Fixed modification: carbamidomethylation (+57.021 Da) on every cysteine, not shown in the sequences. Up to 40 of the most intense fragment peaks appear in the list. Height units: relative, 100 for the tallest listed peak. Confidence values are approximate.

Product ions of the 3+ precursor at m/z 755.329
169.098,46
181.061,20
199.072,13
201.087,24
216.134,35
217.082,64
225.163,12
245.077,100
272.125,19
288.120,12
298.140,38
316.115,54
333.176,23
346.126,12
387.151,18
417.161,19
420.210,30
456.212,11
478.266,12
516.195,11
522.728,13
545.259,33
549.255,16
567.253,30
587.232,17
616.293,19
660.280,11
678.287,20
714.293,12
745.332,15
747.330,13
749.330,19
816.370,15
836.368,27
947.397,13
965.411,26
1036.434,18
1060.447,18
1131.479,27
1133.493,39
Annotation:
- y3, 333.176
- y4, 420.210
- y5, 549.255
- y6, 678.287
- y7, 749.330
- y8, 836.368
- y9, 965.411
- y10, 1036.434
- y11, 1133.493
- y11 2+, 567.253
- b2, 245.077
- b3, 316.115
- b4, 387.151
- b5, 516.195
- b6, 587.232
- b10, 1060.447
- b11, 1131.479
- y6-H2O, 660.280
- y9-H2O, 947.397
- a2, 217.082
- a3, 288.120
- AP internal, 169.098
- EA internal, 201.087
- KS internal, 216.134
- EAA internal, 272.125
- EAP internal, 298.140
- SEE internal, 346.126
- SEEA internal, 417.161
- PAESA internal, 456.212
ID: DEAAEAKSEEAPAESAEESKDA (99%)
PTMs: none | Molecular formula: C90H142N24O44 | Theoretical neutral mass: 2262.9612 Da | Intensity explained: 82% | Bond coverage: 15 of 21 | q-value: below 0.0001 | Measured neutral mass: 2262.965 Da | Residues the ladder does not order: D1-E2, K7-E10, K20-A22

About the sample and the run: Sample organism: Streptomyces peucetius subsp. caesius. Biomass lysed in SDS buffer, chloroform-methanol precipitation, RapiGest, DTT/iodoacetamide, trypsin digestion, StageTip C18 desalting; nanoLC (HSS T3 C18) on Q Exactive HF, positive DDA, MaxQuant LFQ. The proteins underwent trypsin digestion. MS2 spectra: HCD, acquired on Q Exactive HF.